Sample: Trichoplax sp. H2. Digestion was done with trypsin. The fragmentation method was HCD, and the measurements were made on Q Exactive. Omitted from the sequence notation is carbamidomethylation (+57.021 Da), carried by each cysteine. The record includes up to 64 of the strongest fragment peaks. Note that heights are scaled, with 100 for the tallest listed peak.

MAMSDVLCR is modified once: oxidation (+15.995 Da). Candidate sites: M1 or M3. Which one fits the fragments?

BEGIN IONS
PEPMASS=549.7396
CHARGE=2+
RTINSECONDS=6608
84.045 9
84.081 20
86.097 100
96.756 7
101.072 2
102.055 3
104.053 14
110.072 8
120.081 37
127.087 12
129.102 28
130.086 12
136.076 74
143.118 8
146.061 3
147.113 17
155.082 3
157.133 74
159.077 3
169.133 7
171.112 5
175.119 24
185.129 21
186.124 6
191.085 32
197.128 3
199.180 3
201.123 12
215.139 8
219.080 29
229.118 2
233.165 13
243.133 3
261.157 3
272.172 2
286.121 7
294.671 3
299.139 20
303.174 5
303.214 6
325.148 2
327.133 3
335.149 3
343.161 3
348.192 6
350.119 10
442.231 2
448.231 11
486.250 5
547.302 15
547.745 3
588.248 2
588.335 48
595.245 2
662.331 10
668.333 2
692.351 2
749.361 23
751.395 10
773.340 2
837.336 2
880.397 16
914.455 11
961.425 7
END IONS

The modification lies on M1, hence M[Oxidation]AMSDVLCR. Agreement with b2 at 219.080 and y7 at 880.397 is found for M1 but not for M3.

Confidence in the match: 99%
Annotated peaks:
86.097  imm(L/I)
104.053  imm(M)
155.082  b2-CH4SO
175.119  y1
191.085  a2
219.080  b2
286.121  b3-CH4SO
335.149  y2
350.119  b3
448.231  y3
547.302  y4
662.331  y5
749.361  y6
880.397  y7
Probably co-isolated: AIYYPTGSVK [z=2] - y1 147.113, b2 185.129, b3 348.192, y6 588.335, y7 751.395, y8 914.455